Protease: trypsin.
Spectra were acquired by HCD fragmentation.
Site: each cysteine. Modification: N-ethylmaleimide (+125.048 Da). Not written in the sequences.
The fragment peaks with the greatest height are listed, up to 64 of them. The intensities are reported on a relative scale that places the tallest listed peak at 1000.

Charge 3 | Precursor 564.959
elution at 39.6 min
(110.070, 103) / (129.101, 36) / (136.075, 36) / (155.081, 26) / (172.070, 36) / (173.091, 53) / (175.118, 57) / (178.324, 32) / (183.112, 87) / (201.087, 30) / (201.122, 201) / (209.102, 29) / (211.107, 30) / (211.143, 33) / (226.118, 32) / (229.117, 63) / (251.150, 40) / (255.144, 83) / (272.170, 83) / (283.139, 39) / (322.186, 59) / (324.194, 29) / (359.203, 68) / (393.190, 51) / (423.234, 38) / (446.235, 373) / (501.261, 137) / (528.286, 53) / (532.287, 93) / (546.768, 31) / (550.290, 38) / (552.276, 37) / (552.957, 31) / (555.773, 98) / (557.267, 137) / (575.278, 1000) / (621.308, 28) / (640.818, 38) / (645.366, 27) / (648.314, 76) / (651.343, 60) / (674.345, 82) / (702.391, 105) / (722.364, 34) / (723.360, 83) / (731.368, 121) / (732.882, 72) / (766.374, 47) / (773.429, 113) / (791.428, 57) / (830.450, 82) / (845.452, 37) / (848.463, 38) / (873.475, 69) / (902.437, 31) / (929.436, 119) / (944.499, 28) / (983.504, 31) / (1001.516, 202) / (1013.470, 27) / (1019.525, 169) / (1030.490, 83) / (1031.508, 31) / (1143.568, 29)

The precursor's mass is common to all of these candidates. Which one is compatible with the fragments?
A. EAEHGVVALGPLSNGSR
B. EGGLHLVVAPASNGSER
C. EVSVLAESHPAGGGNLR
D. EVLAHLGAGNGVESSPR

D

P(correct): 99%
Matched peaks:
mz,ion
575.278,y5
446.235,y4
1001.516,b11-H2O
201.122,a2
1019.525,b11
557.267,y5-H2O
501.261,b11-H2O²⁺
731.368,y7
773.429,b8-H2O
702.391,b7-H2O
110.070,immonium H
532.287,b5-H2O
272.170,y2
255.144,y2-NH3
1030.490,y11
674.345,y6
830.450,b9-H2O
732.882,y15²⁺
359.203,y3
229.117,b2
322.186,int(LAH)
175.118,y1
791.428,b8
251.150,int(HL)
640.818,y13²⁺
848.463,b9
550.290,b5
172.070,int(GN)
902.437,y9
211.107,b2-H2O
324.194,b3-H2O
1143.568,y12
209.102,int(AH)
944.499,b10-H2O
645.366,b6-H2O
1013.470,y11-NH3